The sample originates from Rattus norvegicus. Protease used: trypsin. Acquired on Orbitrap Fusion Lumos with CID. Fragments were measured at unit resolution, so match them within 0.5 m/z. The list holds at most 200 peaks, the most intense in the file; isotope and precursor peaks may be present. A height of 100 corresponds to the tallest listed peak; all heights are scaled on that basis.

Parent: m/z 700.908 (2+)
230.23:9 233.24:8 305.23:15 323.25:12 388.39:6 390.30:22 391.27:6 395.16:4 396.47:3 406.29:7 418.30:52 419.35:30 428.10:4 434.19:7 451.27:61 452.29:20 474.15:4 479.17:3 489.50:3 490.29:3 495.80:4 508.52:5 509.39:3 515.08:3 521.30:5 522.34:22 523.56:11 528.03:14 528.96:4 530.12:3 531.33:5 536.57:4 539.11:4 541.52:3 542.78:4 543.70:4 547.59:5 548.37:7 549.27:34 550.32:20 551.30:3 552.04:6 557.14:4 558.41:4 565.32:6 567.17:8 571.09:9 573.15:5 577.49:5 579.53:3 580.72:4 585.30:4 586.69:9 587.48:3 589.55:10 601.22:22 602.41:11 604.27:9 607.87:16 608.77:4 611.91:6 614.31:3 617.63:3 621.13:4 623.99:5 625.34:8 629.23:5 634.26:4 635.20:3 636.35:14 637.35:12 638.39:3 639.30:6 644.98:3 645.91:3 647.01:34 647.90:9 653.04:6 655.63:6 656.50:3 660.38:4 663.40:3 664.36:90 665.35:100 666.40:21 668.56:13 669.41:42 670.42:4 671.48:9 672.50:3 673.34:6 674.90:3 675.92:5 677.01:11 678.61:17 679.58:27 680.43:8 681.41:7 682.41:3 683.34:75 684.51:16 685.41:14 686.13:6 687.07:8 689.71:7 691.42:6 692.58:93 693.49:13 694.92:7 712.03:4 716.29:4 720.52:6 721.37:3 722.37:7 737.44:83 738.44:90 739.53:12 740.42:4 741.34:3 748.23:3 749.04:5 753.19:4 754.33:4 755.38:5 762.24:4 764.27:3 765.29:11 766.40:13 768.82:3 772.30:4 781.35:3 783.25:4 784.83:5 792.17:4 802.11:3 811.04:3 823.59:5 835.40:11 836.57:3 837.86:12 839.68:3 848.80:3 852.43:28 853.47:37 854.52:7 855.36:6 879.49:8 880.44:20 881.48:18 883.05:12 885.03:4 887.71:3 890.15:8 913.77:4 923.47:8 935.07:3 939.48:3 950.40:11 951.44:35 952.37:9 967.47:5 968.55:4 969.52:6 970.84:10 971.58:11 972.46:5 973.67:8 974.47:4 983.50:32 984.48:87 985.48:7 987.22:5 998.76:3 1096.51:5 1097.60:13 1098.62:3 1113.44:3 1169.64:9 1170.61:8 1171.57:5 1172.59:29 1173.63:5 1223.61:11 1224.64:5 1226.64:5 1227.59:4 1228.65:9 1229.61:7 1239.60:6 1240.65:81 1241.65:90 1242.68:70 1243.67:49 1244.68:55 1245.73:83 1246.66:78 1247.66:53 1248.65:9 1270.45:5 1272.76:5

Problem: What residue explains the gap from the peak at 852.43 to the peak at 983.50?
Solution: The residue matching the gap of 131.07 is methionine (M), residue mass 131.04.

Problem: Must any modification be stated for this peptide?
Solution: Modified: yes (a TMTpro tag on the N-terminus and a TMTpro tag on K7).

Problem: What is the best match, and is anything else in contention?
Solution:
1. [TMTpro]-LMDTNAK[TMTpro] - 0.98

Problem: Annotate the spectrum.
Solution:
- b3+, 664.36
- y4+, 737.44
- y1+, 451.27
- b1+, 418.30
- b2+, 549.27
- y6+, 983.50
- y5+, 852.43
- a1+, 390.30
- y2+, 522.34
- y1+ iso1, 452.29
- y3+ or a3+, 636.35
- b6+, 950.40
- y5-NH3+, 835.40
- b4+, 765.29
- b5+, 879.49
- a2+, 521.30
- b2-H2O+, 531.33
- y5-NH3+ iso1, 836.57

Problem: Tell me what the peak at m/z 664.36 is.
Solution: m/z 664.36 is identified as b3+, representing the first 3 residues (LMD), charge 1+.